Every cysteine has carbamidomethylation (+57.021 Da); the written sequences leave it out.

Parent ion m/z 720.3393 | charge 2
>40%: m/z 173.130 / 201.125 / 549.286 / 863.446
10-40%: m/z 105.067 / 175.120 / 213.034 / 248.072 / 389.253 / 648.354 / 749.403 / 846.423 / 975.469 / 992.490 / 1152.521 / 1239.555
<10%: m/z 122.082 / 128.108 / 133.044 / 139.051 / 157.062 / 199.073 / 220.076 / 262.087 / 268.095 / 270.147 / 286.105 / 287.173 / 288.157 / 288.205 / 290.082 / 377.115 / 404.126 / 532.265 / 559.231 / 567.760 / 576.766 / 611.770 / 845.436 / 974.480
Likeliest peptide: SLSCENTVCTLR, probability 99%
Calculated mass: 1438.6544 Da | Explained intensity: 88% | Cleavages seen: 10 of 11 | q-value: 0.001 | Protein: Microplusin preprotein-like (Q4PMP5) | Species: Ixodes scapularis | Observed mass: 1438.664 Da | Peptide ends: one end was not made by the enzyme
Explained peaks:
133.044: Imm-C(cam)
173.130: a2
175.120: y1
201.125: b2
220.076: internal SC-CO
248.072: internal SC
262.087: internal CT
270.147: b3-H2O
288.157: b3
288.205: y2
290.082: internal CE
377.115: internal SCE
389.253: y3
404.126: internal CEN
549.286: y4
567.760: y9-H2O++
576.766: y9++
611.770: y10-NH3++
648.354: y5
749.403: y6
845.436: y7-H2O
846.423: y7-NH3
863.446: y7
974.480: y8-H2O
975.469: y8-NH3
992.490: y8
1152.521: y9
1239.555: y10

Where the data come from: Organisms in this study: Ixodes scapularis and Oryctolagus cuniculus. Sample conditions: extract: urea protein extract, trypsin digest. Protein digestion was performed with trypsin. Recorded on Q Exactive HF.